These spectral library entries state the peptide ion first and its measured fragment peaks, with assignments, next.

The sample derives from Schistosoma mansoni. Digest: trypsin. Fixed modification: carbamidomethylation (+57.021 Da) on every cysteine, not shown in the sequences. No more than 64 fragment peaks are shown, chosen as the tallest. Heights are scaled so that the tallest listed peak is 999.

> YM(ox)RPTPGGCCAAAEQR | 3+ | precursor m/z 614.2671
129.102 74
130.087 18
133.043 307 C(cam) immonium
136.076 183 Y immonium
155.082 45 internal PG
171.774 17
175.119 172 y1
178.064 95
198.352 169
204.080 39 internal CA-28
212.103 52 internal PGG
229.130 42
230.081 93
232.075 23 internal CA
235.269 18
271.553 19
286.151 62 y2-17
303.114 34 internal CAA
303.177 351 y2
303.502 29
329.548 18
344.140 46
372.135 26 internal PGGC
400.592 18
403.211 30 b3-64
404.753 19
404.800 24
404.857 34
432.219 135 y3
447.214 19
467.208 70 b3
486.232 49 y4-17
503.257 446 y4
507.729 42
574.294 999 y5
601.311 97 b5-64
634.248 27 b11^2+
637.310 24 a5
645.331 810 y6
647.298 37 b5-18
665.306 381 b5
743.362 28
755.377 30 b7-64
766.348 29
784.408 77
788.234 27
805.363 709 y7
812.404 254 b8-64
819.382 59 b7
827.930 30
849.383 30
876.403 400 b8
884.563 33
944.440 108
945.430 159
955.497 38
965.392 97 y8
972.436 64 b9-64
1036.431 134 b9
1079.436 113 y10
1104.459 37
1475.684 39
1619.395 127
1619.650 44
Reliability: firm, 99%

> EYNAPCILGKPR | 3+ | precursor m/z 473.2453
102.055 129 a1
110.072 386
115.087 142
120.081 301
129.066 133
129.102 364
130.086 87
131.118 121
133.043 117 C(cam) immonium
136.076 856 Y immonium
141.066 50
141.102 51
143.082 116
147.113 187
158.093 276 y1-17
167.082 56
171.077 132
173.129 152
175.119 250 y1
185.165 88
199.040 92
199.052 55
199.181 92
201.124 60
202.087 102
215.139 71
230.096 173 internal PC-28
234.145 120
240.098 96
246.127 162 internal CI-28
247.108 703
255.145 55 y2-17
258.091 537 internal PC
265.118 378 a2
272.172 271 y2
274.122 52 internal CI
275.102 202 b2-18
278.113 51 internal YN
280.165 54
329.129 48 internal APC
331.164 115
339.167 107
341.218 59
345.177 95
363.188 53
371.174 191 internal PCI
389.146 424 b3-18
457.288 820 y4
470.245 60
546.300 224
558.296 76
570.372 999 y5
683.361 55
683.455 879 y6
703.402 92
729.435 184
754.399 200
814.431 47
815.420 60
843.488 718 y7
853.464 129
940.536 453 y8
1178.230 47
1453.391 52
Reliability: firm, 99%

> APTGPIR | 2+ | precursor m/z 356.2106
56.050 17
70.066 999 P immonium
72.081 62
73.047 152
74.061 62 T immonium
84.045 110
84.081 180
86.097 285 L/I immonium
91.058 259
100.649 18
100.653 20
100.657 31
100.662 17
100.668 15
102.055 35
110.072 88
112.087 16 R-17 immonium
120.081 55
129.102 117
136.076 23
141.066 11 internal TG-18
141.102 173 a2
147.112 12
155.082 12 internal GP
157.108 12 y1-18
159.077 14 internal TG
169.097 96 b2
171.113 67 internal PT-28
173.129 21
175.119 154 y1
177.103 39
183.149 17
197.129 12
199.108 53 internal PT
200.234 11
226.118 12
256.129 17 internal PTG
263.154 49
285.010 65
286.010 237
288.205 11 y2
303.214 15
303.502 11
333.190 16
341.219 12
385.256 92 y3
402.689 11
402.884 11
402.919 12
425.251 25 y4-17
432.257 16
442.277 565 y4
462.437 13
499.298 21
509.284 17
525.316 20 y5-18
543.325 839 y5
547.284 42
553.309 132
640.379 193 y6
734.312 17
Reliability: firm, 99%

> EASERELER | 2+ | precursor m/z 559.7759
78.619 24
79.895 23
81.663 24
84.045 61 E-18 immonium
84.082 213
86.097 60 L/I immonium
88.986 35
92.775 27
99.765 46
102.055 106 a1
106.574 24
110.072 89
112.087 77 R-17 immonium
112.623 32
113.071 31
115.087 45
129.102 198
136.076 57
155.082 91
158.093 67 y1-17
159.598 25
170.604 28
173.092 148 a2
175.119 438 y1
183.077 56 b2-18
201.087 30 b2
207.309 24
247.304 28
249.121 25
269.126 31
276.708 25
289.701 29
301.949 30
303.526 45
304.162 28 y2
313.576 27
317.759 29
353.639 31
357.064 30
395.728 30
403.884 32
403.916 93
417.246 56 y3
528.221 39
528.274 35 y4-18
546.287 122 y4
555.249 41 b5-18
570.890 39
649.377 37
685.365 55 y5-17
702.307 68 b6
710.003 48
749.324 75
796.398 52
834.377 55
835.540 47
864.604 47
877.424 63
901.438 218 y7-17
916.436 89 a8
944.435 362 b8
962.447 74
1100.534 134
1118.543 999 precursor
Reliability: firm, 99%